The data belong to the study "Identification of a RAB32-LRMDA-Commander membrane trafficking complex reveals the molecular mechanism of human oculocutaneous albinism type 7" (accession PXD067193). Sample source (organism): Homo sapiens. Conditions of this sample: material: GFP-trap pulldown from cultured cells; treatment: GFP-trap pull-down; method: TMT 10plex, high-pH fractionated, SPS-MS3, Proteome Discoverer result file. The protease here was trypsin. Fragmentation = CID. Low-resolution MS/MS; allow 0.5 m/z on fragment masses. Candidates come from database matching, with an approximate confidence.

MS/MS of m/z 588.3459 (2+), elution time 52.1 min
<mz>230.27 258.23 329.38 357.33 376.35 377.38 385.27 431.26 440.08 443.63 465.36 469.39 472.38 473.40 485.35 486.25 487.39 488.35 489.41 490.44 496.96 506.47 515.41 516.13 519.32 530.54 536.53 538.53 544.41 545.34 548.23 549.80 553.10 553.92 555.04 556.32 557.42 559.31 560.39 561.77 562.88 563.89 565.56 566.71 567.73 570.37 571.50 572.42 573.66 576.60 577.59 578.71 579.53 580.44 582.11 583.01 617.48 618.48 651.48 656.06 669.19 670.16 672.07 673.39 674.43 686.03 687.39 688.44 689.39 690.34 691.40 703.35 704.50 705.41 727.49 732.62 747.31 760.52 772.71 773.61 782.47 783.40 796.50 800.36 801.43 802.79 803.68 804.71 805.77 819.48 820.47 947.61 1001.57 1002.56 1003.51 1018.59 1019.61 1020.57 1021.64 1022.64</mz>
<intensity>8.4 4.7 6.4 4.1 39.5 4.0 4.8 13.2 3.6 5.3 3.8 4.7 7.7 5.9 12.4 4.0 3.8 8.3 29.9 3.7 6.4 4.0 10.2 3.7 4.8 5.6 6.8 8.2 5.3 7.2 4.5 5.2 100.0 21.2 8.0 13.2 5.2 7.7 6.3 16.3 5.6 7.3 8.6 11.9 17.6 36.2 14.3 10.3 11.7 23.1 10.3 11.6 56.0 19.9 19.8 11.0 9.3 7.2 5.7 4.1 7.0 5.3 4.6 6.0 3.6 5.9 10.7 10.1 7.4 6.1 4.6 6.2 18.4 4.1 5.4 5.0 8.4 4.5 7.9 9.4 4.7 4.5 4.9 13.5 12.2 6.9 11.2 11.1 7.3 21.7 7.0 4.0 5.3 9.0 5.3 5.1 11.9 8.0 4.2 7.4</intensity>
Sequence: SLGVDSQIK[TMT6plex], 99%
Modified residues: a TMT 6/10/11-plex tag on K9
Chemical formula: C48[13C]4H91N12[15N]O17
Theoretical neutral mass: 1174.6760 Da
Error: +1.0 ppm
Bonds covered: 7 of 8
Protein match: Phospholipase A-2-activating protein (PLAA, Q9Y263)
Residues: 765-773
Species: Homo sapiens
Annotated peaks:
precursor-H2O++ 579.53
y1+ 376.35
y2+ 489.41
y5+ 819.48
y4+ 704.50
b8+ 800.36
b7+ 687.39
y3+ 617.48
a3+ 230.27
y7++ 488.35
b6+ 559.31
y5+ 13C 820.47
b8-H2O+ 782.47
b3+ 258.23
y4+ 13C 705.41
b4+ 357.33
y1+ 13C 377.38
y2+ 13C 490.44